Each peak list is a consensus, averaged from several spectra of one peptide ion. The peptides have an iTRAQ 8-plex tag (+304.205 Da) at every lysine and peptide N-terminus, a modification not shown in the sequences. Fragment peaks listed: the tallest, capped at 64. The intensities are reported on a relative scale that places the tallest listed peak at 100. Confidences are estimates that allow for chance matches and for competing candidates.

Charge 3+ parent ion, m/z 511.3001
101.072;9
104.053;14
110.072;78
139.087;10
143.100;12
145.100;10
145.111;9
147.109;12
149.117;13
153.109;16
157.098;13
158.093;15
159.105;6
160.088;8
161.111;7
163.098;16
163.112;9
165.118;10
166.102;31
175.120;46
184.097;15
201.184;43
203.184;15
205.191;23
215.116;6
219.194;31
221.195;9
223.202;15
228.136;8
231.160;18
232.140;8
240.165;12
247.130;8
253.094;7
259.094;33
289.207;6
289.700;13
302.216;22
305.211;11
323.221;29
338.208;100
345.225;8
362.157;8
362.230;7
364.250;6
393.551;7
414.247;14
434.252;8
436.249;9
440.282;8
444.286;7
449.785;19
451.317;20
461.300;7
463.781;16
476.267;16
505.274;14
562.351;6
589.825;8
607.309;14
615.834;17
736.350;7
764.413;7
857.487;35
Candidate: RVN[+0.9840]GGLLVQDR, probability 90%
Chemical formula: C58[13C]7H114N21[15N]O20
Matched intensity: 24%
From protein: Bifunctional purine biosynthesis protein PurH (purH, P15639)
Taxon: Escherichia coli
Residues the ladder does not order: V2-N3, G4-D10
Fragment annotation: 338.208 is b3++; 175.120 is y1+; 857.487 is y8+; 231.160 is b1++; 158.093 is y1-NH3+; 305.211 is intact tag; 101.072 is Imm-Q; 228.136 is internal-GGL; 461.300 is b1+

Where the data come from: The sample analysed here came from Escherichia coli. Frag. method: HCD.